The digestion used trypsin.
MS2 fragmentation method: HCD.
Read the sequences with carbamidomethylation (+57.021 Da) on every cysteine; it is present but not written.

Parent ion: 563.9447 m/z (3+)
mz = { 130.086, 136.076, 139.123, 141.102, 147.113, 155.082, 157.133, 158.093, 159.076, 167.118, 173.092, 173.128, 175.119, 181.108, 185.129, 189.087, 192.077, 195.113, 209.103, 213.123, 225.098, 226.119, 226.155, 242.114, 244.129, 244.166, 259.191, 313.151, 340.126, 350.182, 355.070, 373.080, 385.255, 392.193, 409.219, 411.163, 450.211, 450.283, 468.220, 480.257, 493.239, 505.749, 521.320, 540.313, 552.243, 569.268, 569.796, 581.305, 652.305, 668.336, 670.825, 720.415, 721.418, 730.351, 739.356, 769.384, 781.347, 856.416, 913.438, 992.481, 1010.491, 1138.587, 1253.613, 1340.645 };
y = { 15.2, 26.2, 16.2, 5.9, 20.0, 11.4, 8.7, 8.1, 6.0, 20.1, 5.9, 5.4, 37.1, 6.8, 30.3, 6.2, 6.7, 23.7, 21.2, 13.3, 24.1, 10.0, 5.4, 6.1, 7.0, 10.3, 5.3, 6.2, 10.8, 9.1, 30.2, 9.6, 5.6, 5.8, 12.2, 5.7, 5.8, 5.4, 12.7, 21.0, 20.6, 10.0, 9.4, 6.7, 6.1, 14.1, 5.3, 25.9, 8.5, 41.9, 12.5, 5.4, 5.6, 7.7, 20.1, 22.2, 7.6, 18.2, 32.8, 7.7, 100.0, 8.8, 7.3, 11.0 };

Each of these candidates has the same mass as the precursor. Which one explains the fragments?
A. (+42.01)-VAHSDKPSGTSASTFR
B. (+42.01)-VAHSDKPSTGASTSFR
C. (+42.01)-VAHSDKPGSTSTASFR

C, that is, (+42.01)-VAHSDKPGSTSTASFR.

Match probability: 99%
Interpreted peaks:
y1	175.119
y3	409.219
y4	480.257
y5	581.305
y6	668.336
y7	769.384
y8	856.416
y9	913.438
y10	1010.491
y10^2+	505.749
y11	1138.587
y11^2+	569.796
y12	1253.613
y13	1340.645
y13^2+	670.825
y14^2+	739.356
y14^3+	493.239
b2	213.123
b3	350.182
b5	552.243
y1-NH3	158.093
y3-NH3	392.193
y10-H2O	992.481
y14-H2O^2+	730.351
b2-H2O	195.113
a2	185.129
int(PG)	155.082
int(AS)	159.076
int(TA)	173.092
int(AH-CO)	181.108
int(ST)	189.087
int(AH)	209.103
int(HS)	225.098
int(KP)	226.155
int(PGS)	242.114
int(DK)	244.129
int(HSD)	340.126
int(AHSD)	411.163
int(HSDK)	468.220